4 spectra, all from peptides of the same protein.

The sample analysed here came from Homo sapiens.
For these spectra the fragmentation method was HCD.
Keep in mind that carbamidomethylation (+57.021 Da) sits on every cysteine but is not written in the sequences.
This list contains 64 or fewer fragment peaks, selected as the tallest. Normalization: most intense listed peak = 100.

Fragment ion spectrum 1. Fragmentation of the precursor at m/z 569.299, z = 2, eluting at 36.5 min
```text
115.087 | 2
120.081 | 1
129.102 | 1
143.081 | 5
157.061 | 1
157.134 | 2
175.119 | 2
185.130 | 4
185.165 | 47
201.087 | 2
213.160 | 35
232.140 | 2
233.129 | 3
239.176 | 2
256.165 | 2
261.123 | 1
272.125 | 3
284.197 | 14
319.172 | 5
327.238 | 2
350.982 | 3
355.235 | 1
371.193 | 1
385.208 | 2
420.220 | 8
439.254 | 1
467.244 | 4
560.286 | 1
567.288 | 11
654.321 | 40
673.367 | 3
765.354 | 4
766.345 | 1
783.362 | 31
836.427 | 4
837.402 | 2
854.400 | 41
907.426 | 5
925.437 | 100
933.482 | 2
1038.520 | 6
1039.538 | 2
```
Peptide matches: {"VLAAESFTSGR": 0.99}
Peak assignments:
y1+	175.119
y2+	232.140
y3+	319.172
y4+	420.220
y5+	567.288
y6+	654.321
y7+	783.362
y8+	854.400
y9+	925.437
y10+	1038.520
b2+	213.160
b3+	284.197
b4+	355.235
y7-H2O+	765.354
y9-H2O+	907.426
a2+	185.165
a4+	327.238
int AA-CO	115.087
int AA	143.081
int LA-CO	157.134
int LA	185.130
int AE	201.087
int LAA	256.165
int AAE	272.125
int LAAE	385.208
immonium F	120.081

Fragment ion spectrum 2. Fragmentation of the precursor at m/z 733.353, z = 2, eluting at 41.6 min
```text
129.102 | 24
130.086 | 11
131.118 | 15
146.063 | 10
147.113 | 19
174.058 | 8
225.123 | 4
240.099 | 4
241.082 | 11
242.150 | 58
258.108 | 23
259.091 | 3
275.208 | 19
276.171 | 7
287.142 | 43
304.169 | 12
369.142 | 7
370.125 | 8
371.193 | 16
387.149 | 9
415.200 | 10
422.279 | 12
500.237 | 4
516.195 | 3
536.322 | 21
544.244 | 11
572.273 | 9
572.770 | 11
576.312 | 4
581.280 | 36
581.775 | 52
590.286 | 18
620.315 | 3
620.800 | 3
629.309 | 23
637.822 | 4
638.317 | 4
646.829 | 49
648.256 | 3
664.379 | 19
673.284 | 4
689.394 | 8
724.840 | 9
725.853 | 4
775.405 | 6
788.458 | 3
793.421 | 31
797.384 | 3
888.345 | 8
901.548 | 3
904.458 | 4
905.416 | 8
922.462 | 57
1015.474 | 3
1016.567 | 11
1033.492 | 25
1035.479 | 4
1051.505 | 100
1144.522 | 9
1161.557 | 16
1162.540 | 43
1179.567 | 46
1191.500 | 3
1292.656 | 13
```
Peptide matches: {"[Acetyl]-MIQEEEQNFKK": 0.99}
Peak assignments:
y1+	147.113
y2+	275.208
y3+	422.279
y4+	536.322
y5+	664.379
y6+	793.421
y7+	922.462
y8+	1051.505
y9+	1179.567
y9++	590.286
y10+	1292.656
y10++	646.829
b1+	174.058
b2+	287.142
b3+	415.200
b4+	544.244
b5+	673.284
b9+	1191.500
y1-H2O+	129.102
y1-NH3+	130.086
y6-H2O+	775.405
y7-H2O+	904.458
y8-H2O+	1033.492
y9-H2O+	1161.557
y9-NH3+	1162.540
y9-H2O++	581.280
y9-NH3++	581.775
y10-H2O++	637.822
y10-NH3++	638.317
a1+	146.063
precursor-NH3++	724.840
int QE-H2O	240.099
int EE-H2O	241.082
int IQ	242.150
int QE	258.108
int EE	259.091
int FK	276.171
int QEE-H2O	369.142
int IQE	371.193
int QEE	387.149
int IQEE	500.237
int QEEE	516.195

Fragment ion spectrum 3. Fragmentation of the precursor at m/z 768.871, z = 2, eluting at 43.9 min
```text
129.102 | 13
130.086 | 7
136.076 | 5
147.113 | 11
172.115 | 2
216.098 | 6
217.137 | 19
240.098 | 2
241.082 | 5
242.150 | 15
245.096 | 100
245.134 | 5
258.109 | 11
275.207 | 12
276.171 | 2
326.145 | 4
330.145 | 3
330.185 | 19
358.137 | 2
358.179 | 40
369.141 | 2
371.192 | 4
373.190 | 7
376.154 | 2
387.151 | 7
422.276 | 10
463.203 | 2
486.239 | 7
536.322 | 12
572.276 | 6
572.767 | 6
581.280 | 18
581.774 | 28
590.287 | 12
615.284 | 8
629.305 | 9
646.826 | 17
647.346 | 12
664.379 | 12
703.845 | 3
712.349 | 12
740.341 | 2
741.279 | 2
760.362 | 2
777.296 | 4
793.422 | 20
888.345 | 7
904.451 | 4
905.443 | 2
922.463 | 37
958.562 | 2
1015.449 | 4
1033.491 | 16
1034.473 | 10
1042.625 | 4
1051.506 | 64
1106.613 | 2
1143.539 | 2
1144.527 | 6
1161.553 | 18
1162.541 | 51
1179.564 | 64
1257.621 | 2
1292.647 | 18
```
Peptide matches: {"[Acetyl]-AMIQEEEQNFKK": 0.99}
Peak assignments:
y1+	147.113
y2+	275.207
y3+	422.276
y4+	536.322
y5+	664.379
y6+	793.422
y7+	922.463
y8+	1051.506
y9+	1179.564
y9++	590.287
y10+	1292.647
y10++	646.826
y11++	712.349
b2+	245.096
b3+	358.179
b4+	486.239
b5+	615.284
y1-H2O+	129.102
y1-NH3+	130.086
y5-NH3+	647.346
y7-H2O+	904.451
y7-NH3+	905.443
y8-H2O+	1033.491
y8-NH3+	1034.473
y9-H2O+	1161.553
y9-NH3+	1162.541
y9-H2O++	581.280
y9-NH3++	581.774
a3+	330.185
precursor-NH3++	760.362
int MI-CO	217.137
int QE-H2O	240.098
int IQ	242.150
int MI	245.134
int QE	258.109
int FK	276.171
int QEE-H2O	369.141
int IQE	371.192
int MIQ	373.190
int QEE	387.151

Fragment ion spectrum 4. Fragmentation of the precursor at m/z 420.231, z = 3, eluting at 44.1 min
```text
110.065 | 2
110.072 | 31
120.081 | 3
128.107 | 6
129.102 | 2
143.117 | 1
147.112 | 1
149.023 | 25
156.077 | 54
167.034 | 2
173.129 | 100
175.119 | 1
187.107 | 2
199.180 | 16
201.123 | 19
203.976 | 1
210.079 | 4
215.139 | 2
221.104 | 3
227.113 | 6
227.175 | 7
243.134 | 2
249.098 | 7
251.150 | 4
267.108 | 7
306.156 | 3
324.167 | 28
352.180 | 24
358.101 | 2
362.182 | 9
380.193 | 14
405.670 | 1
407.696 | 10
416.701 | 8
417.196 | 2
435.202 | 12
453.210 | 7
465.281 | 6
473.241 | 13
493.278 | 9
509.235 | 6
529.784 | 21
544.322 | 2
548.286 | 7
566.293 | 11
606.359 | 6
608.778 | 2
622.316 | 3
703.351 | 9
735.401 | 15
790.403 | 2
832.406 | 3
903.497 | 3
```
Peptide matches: {"SLLLEHLEPAH": 0.99}
Peak assignments:
y1+	156.077
y2+	227.113
y3+	324.167
y4+	453.210
y5+	566.293
y6+	703.351
y6++	352.180
y7++	416.701
y8++	473.241
y9++	529.784
b2+	201.123
y3-H2O+	306.156
y4-H2O+	435.202
y5-H2O+	548.286
y7-H2O++	407.696
a2+	173.129
int LL-CO	199.180
int LE-CO	215.139
int LL	227.175
int LE	243.134
int EH-H2O	249.098
int HL	251.150
int EH	267.108
int LEH-H2O	362.182
int LEH	380.193
int LLEH	493.278
int EHLE	509.235
immonium H	110.072

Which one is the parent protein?
Probable E3 ubiquitin-protein ligase TRIML2 (TRIML2, Q8N7C3).

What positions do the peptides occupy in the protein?
AMIQEEEQNFKK (92-103), MIQEEEQNFKK (93-103), SLLLEHLEPAH (218-228), VLAAESFTSGR (293-303).

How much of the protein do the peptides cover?
8% (34 of 437 residues).